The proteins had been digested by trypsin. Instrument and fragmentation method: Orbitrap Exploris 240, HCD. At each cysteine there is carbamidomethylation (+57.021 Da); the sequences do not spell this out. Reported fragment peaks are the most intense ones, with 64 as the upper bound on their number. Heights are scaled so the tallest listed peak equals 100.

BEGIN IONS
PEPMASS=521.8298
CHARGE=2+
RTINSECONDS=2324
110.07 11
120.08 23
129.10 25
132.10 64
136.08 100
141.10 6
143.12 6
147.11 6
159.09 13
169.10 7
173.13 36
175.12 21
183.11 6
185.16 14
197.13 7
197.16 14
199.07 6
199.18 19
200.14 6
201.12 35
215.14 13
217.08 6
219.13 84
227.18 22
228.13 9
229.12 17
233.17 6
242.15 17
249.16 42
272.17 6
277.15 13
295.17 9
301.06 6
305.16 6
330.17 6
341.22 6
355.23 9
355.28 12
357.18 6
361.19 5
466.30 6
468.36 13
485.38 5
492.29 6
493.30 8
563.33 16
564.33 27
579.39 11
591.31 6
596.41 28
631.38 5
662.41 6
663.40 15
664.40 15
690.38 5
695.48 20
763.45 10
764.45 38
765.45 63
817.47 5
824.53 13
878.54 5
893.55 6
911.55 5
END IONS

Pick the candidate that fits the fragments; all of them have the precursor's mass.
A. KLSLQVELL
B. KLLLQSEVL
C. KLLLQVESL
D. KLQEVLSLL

Which one? C, KLLLQVESL. Matching b and y ions: 2 for A, 4 for B, 7 for C and 2 for D.

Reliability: high
Assignments: 219.13 (y2), 132.10 (y1), 201.12 (y2-H2O), 596.41 (b5), 695.48 (b6), 824.53 (b7), 468.36 (b4), 579.39 (b5-NH3), 357.18 (internal QVE), 893.55 (b8-H2O), 341.22 (internal LQV), 330.17 (y3-H2O), 911.55 (b8)